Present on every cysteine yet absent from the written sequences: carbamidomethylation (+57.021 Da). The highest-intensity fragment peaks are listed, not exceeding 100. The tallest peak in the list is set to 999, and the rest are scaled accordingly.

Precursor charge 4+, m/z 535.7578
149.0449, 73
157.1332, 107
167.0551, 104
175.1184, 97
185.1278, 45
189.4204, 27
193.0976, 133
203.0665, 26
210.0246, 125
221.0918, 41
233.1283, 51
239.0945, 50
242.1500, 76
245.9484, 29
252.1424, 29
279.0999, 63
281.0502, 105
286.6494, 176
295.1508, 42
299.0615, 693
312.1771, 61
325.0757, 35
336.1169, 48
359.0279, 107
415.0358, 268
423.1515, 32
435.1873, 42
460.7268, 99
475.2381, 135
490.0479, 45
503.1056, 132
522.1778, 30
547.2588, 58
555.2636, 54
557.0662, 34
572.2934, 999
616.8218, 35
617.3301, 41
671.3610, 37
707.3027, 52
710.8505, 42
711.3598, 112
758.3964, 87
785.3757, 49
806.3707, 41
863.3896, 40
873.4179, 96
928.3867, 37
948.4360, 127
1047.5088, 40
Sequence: IQGKADDGYVGYDSVPYHR
ID confidence: secure
Could also be: nothing close
PTMs: none | Elemental formula: C95H138N26O31 | Calculated monoisotopic mass: 2139.0021 Da | Matched intensity: 48% | Bond coverage: 11 of 18 | Residues whose order the peaks leave open: I1-Q2, G3-G8, G11-Y12
Fragment matches: 175.1184 (y1 +R), 312.1771 (y2 +H), 475.2381 (y3 +Y), 572.2934 (y4 +P), 286.6494 (y4^2+), 671.3610 (y5 +V), 758.3964 (y6 +S), 873.4179 (y7 +D), 547.2588 (y9^2+ +GY), 242.1500 (b2 +IQ), 785.3757 (b8), 948.4360 (b9 +Y), 1047.5088 (b10 +V), 295.1508 (y2-NH3), 555.2636 (y4-NH3), 193.0976 (internal GY-CO), 203.0665 (internal DS), 221.0918 (internal GY), 336.1169 (internal DGY), 423.1515 (internal GYDS), 435.1873 (internal DGYV)

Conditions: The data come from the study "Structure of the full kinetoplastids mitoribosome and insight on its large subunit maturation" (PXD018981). Species listed for the study: Leishmania tarentolae and Trypanosoma cruzi cruzi. The enzyme used for digestion was trypsin. Instrument = Q Exactive.